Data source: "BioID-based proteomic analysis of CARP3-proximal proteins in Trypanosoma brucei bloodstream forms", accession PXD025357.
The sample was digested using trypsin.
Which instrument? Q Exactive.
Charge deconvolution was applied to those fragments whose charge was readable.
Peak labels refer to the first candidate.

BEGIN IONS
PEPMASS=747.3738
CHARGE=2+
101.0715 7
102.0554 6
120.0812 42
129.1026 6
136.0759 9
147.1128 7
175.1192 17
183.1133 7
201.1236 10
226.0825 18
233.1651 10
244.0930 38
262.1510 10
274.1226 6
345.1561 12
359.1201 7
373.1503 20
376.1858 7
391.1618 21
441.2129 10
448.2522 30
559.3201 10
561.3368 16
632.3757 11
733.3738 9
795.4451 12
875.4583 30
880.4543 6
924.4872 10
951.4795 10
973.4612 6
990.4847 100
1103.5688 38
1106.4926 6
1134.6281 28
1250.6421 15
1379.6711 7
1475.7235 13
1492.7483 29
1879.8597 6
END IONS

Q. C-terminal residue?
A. That is arginine (R).

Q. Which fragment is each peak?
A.
mz,ion
175.1192,y(1) +R
262.1510,y(2) +S
448.2522,y(4) +SV
561.3368,y(5) +I
632.3757,y(6) +A
875.4583,y(8) +EN
990.4847,y(9) +D
1103.5688,y(10) +I
1250.6421,y(11) +F
244.0930,b(2) +EN
391.1618,b(3) +F
973.4612,y(9)-NH3
226.0825,b(2)-H2O
373.1503,b(3)-H2O
102.0554,a(1)
183.1133,int. IS-H2O
201.1236,int. IS
359.1201,int. DEN
376.1858,int. FID
120.0812,immonium F

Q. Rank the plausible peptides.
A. ENFIDENAISVSR
Probability correct: 90%

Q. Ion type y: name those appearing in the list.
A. y1, y2, y4, y5, y6, y8, y9, y10 and y11.